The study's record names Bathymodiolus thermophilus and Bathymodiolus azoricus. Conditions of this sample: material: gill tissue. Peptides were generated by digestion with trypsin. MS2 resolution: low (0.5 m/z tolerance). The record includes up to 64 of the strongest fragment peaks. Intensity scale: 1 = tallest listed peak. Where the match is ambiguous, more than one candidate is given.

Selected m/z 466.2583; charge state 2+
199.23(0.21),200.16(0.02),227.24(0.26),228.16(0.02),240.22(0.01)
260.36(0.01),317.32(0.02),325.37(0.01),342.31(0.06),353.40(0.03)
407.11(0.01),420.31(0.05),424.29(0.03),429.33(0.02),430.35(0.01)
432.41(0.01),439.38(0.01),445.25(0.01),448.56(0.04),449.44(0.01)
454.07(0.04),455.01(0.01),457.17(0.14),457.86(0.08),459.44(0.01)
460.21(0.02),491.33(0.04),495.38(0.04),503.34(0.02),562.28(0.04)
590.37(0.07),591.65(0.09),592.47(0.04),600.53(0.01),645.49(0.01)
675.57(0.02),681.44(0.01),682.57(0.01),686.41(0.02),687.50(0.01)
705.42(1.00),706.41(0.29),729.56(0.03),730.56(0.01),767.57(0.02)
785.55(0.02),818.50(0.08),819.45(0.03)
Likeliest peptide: ILDSADGIK
P(correct): 99%
Modifications: none
Chemical formula: C40H70N10O15
Calculated monoisotopic mass: 930.5022 Da
Matched intensity: 72%
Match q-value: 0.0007
Labelled peaks:
* 705.42 = y7
* 706.41 = y7 isotope
* 227.24 = b2
* 199.23 = a2
* 457.17 = parent-18^2+
* 818.50 = y8
* 590.37 = y6
* 342.31 = b3
* 353.40 = y7^2+
* 819.45 = y8 isotope
* 503.34 = y5
* 785.55 = b8